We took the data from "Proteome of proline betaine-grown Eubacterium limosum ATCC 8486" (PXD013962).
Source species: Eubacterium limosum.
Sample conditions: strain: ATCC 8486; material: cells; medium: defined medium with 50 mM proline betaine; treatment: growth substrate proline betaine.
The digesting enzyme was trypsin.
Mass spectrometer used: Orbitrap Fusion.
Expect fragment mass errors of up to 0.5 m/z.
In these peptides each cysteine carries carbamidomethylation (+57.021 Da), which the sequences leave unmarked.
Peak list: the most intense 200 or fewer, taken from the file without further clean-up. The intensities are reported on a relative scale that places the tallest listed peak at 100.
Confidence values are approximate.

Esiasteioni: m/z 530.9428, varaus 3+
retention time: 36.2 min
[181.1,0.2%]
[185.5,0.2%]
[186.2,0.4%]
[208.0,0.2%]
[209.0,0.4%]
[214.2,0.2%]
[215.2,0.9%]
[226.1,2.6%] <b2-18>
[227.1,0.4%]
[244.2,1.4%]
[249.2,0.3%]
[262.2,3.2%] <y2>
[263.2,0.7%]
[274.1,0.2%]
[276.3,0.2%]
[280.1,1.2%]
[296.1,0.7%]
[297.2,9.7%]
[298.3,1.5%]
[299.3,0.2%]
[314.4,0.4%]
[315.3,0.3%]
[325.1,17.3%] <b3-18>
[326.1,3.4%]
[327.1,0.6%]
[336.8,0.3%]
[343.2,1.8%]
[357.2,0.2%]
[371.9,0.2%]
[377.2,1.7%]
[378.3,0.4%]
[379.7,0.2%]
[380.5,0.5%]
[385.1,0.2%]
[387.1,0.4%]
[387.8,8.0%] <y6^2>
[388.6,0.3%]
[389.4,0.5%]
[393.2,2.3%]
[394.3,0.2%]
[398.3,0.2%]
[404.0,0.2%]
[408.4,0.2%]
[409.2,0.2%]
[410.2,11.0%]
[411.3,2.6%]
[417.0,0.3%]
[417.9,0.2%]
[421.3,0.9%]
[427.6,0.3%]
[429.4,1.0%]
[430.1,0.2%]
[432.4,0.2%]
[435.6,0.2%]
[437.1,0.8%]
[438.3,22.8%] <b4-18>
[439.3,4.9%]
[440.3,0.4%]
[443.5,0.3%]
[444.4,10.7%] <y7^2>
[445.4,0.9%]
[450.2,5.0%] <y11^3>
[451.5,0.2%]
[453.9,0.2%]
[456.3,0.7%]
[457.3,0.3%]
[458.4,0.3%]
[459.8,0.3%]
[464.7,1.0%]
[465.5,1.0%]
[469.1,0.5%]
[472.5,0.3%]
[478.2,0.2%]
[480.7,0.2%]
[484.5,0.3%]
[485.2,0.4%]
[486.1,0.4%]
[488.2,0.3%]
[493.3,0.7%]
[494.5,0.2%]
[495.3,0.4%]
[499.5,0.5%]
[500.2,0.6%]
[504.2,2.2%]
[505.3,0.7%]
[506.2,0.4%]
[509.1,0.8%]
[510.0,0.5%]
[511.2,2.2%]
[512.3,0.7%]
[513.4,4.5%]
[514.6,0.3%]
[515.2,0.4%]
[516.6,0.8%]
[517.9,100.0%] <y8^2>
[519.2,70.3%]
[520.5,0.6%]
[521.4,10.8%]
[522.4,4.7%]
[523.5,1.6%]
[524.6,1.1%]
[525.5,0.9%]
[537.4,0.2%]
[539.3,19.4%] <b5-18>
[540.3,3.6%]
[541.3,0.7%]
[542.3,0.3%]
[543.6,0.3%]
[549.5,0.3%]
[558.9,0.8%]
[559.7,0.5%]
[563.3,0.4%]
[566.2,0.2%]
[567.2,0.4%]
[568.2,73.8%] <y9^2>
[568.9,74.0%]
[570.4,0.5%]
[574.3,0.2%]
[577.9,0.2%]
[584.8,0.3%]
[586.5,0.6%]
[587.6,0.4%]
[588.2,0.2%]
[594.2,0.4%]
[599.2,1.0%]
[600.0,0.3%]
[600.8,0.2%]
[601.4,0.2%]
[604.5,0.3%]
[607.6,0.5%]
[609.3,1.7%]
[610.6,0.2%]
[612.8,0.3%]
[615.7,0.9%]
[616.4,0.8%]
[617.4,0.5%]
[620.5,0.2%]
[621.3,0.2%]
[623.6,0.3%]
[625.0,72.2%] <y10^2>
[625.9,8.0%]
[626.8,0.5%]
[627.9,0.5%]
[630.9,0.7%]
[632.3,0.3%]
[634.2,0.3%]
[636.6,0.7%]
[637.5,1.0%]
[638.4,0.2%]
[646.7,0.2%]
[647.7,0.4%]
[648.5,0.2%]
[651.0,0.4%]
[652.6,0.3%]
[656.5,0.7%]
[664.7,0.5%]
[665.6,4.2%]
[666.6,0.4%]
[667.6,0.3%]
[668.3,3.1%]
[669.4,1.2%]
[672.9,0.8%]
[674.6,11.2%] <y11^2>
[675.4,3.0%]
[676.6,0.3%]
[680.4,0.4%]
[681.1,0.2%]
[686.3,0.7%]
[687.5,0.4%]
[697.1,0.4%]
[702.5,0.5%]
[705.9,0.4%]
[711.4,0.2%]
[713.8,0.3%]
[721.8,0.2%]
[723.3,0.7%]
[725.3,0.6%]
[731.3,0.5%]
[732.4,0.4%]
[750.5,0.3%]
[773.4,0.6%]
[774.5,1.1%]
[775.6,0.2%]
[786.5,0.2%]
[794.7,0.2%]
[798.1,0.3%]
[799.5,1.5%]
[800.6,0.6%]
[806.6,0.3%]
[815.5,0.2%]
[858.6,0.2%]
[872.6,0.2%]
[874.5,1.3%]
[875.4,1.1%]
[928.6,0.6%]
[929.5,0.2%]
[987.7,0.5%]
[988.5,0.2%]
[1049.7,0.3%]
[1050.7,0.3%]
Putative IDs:
  ENVLTFIHLFN[Deamidated]DK: 0.98
Theoretical neutral mass: 1589.8090 Da; Explained intensity: 53%; Cleavages seen: 7 of 12; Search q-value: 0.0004; Measured neutral mass: 1589.807 Da